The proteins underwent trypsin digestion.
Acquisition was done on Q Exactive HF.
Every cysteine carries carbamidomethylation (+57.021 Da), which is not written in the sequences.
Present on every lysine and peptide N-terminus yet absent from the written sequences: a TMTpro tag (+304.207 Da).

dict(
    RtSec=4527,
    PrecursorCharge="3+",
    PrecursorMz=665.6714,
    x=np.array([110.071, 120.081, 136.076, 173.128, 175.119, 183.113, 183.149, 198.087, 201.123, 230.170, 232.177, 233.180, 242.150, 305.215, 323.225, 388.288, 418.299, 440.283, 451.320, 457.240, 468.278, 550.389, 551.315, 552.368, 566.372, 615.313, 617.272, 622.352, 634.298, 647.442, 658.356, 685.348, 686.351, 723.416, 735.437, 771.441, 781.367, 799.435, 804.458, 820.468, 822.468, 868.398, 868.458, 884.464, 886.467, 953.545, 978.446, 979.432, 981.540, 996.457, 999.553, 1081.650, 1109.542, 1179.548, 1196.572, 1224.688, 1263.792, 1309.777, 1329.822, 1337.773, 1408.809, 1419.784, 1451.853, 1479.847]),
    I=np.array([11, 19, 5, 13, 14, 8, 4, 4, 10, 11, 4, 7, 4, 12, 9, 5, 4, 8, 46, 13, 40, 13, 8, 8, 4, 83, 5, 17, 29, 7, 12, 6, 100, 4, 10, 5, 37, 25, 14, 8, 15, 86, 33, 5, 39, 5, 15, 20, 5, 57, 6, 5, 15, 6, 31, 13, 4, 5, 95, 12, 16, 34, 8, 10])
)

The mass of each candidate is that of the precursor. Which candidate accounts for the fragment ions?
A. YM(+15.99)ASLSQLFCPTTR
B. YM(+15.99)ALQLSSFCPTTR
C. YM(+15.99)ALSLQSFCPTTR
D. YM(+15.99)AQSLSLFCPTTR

Final answer: C, YM(+15.99)ALSLQSFCPTTR.

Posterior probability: 99%
Identified fragments:
* 120.081 = imm F
* 136.076 = imm Y
* 173.128 = int. LS-CO
* 175.119 = y1
* 183.113 = int. LS-H2O
* 201.123 = int. LS
* 242.150 = int. LQ
* 305.215 = intact tag
* 440.283 = a1
* 457.240 = y4-NH3
* 468.278 = b1
* 551.315 = b2-CH4SO
* 615.313 = b2
* 617.272 = y5-NH3
* 622.352 = b3-CH4SO
* 634.298 = y5
* 658.356 = a3
* 686.351 = b3
* 735.437 = b4-CH4SO
* 771.441 = a4
* 781.367 = y6
* 799.435 = b4
* 822.468 = b5-CH4SO
* 868.398 = y7
* 868.458 = b5-H2O
* 886.467 = b5
* 978.446 = y8-H2O
* 979.432 = y8-NH3
* 981.540 = b6-H2O
* 996.457 = y8
* 999.553 = b6
* 1109.542 = y9
* 1179.548 = y10-NH3
* 1196.572 = y10